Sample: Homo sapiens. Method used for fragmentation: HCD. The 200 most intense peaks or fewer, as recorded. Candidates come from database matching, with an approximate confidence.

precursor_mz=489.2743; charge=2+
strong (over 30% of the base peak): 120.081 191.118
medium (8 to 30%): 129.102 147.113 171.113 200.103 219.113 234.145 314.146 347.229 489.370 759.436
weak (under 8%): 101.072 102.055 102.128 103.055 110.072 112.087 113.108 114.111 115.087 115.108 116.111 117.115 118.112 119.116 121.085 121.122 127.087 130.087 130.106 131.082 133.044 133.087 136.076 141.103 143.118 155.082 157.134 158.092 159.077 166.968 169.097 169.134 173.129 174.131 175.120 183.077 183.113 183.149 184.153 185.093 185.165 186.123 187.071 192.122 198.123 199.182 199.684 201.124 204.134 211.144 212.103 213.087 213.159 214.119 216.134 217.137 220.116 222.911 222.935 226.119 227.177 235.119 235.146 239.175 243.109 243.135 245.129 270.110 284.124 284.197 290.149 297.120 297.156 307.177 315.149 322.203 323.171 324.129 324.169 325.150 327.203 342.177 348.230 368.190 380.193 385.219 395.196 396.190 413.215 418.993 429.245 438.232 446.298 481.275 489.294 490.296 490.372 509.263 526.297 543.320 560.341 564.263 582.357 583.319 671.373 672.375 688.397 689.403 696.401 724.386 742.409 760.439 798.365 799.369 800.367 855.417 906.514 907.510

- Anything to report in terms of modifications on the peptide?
  No modification to report.

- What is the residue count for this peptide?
  Number of residues: 9.

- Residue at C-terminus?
  K = lysine.

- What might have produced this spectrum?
  * AFAQNVLSK (0.99)

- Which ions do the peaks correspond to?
  immonium Q: 101.07
immonium F: 120.08
immonium F+i: 121.09
y1-H2O: 129.10
y1-NH3: 130.09
y1-H2O+i: 130.11
y1: 147.11
int LS-CO: 173.13
int LS-CO+i: 174.13
int LS-H2O: 183.11
int VL-CO: 185.17
int NV-CO: 186.12
a2: 191.12
a2+i: 192.12
int AQ: 200.10
int LS: 201.12
int VL: 213.16
int NV: 214.12
y2-H2O: 216.13
y2-H2O+i: 217.14
b2: 219.11
b2+i: 220.12
y2: 234.15
y2+i: 235.15
int QN: 243.11
b3: 290.15
int AQN: 314.15
int AQN+i: 315.15
int NVL: 327.20
int QNV: 342.18
y3: 347.23
y3+i: 348.23
int AQNV: 413.22
y4: 446.30
y5: 560.34
y6-NH3: 671.37
y6-NH3+i: 672.38
y6: 688.40
y6+i: 689.40
y7-NH3: 742.41
y7: 759.44
y7+i: 760.44

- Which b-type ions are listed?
  b2 and b3.

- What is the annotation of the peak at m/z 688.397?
  Peak at m/z 688.397, assigned y6: the last 6 residues (QNVLSK), charge 1+.

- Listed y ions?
  y1, y2, y3, y4, y5, y6 and y7.